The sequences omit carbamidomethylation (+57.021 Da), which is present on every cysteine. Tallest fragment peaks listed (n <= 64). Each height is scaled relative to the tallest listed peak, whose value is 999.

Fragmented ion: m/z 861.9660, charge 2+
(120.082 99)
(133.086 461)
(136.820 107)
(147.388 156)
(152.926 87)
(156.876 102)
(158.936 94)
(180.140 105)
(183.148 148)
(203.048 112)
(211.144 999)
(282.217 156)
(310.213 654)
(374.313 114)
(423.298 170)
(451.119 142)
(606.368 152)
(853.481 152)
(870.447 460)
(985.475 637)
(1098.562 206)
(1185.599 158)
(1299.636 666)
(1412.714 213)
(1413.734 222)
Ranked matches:
1) LPVLSATM[Oxidation]LSPHTNPK via the M+1 peak (weak)
Neutral mass: 1721.917 Da (M+1 peak)
Matched peaks: 1299.636 = y12 | 1412.714 = y13 | 211.144 = b2 | 310.213 = b3 | 423.298 = b4 | 183.148 = a2 | 282.217 = a3

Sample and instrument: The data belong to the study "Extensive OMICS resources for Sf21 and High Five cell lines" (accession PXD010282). Species listed for the study: Spodoptera frugiperda and Trichoplusia ni. The sample: strain: High Five; material: cells; extract: tryptic peptides, high pH reversed-phase prefractionated; method: MaxQuant Andromeda peak list, HCD FTMS. Proteolytic enzyme: trypsin. The software merged each recognised isotope cluster into one peak at charge 1.